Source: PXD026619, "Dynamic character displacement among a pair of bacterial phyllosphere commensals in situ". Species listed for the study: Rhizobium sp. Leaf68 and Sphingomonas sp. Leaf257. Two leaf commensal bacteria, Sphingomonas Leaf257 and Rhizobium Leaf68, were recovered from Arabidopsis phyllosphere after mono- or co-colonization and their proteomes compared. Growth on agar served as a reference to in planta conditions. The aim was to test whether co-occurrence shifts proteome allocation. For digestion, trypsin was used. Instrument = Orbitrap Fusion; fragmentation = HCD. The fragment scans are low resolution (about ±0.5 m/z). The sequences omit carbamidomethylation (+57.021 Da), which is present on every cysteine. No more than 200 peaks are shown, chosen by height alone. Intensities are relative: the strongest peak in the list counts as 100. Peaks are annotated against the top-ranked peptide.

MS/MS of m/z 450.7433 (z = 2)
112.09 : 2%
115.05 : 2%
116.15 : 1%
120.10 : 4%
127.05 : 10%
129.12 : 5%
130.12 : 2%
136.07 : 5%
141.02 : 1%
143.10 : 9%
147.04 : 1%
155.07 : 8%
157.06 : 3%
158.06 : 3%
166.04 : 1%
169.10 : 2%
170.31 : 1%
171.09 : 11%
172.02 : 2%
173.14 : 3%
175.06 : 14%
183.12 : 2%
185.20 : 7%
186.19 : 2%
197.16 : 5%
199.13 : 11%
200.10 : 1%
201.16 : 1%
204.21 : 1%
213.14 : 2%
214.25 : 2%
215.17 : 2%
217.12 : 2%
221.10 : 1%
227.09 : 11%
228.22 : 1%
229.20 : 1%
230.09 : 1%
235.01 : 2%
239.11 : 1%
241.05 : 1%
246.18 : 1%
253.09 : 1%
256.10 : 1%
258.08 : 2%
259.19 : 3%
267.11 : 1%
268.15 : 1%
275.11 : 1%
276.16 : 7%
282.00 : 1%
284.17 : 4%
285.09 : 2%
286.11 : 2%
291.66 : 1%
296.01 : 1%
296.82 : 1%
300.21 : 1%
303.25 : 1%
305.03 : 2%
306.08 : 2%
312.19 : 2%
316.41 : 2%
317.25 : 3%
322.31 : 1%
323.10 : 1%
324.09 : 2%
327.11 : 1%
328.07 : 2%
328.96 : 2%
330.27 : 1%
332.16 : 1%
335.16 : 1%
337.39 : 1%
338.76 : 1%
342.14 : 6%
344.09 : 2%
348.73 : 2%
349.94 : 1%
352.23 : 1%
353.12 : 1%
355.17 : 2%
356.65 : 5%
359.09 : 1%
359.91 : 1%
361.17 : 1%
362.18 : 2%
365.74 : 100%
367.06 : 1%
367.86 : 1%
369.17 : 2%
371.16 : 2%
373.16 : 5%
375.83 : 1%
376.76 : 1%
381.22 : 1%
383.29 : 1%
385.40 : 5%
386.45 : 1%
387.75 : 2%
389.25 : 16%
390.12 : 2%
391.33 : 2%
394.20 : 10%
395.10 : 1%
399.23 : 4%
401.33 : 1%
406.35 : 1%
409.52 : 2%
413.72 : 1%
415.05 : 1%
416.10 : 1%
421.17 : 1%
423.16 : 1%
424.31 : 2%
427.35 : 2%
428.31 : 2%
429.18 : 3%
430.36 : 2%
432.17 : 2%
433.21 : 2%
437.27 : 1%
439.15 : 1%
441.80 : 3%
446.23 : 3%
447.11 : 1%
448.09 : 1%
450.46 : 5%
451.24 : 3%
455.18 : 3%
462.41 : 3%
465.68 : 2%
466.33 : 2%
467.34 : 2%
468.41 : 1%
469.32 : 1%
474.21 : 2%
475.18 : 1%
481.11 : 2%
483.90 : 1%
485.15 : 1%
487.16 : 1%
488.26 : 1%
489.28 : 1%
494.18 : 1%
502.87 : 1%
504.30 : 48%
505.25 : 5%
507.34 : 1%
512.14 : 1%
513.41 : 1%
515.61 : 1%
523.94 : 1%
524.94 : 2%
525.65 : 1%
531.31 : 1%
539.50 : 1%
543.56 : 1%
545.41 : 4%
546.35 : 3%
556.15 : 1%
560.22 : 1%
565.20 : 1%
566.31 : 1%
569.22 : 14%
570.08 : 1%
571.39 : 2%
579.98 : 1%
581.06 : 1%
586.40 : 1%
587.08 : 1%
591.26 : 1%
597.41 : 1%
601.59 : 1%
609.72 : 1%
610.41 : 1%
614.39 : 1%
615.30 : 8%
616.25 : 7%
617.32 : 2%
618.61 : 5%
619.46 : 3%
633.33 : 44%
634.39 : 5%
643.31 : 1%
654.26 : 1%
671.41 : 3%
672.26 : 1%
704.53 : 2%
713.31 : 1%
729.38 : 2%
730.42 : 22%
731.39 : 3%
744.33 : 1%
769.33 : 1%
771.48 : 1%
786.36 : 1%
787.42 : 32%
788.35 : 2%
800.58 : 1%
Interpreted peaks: 143.10 a2; 171.09 b2; 175.06 y1; 259.19 y2-NH3; 276.16 y2; 365.74 y6(2+); 389.25 y3; 390.12 y3 iso1; 394.20 y7(2+); 504.30 y4; 505.25 y4 iso1; 615.30 y5-H2O; 633.33 y5; 634.39 y5 iso1; 730.42 y6; 731.39 y6 iso1; 787.42 y7; 788.35 y7 iso1
Assignment: LGPEDITR
Confidence in the match: 0.99
Modifications: none
Chemical formula: C38H65N11O14
Precursor error: +0.9 ppm
Matched intensity: 48%
Cleavages seen: 7 of 7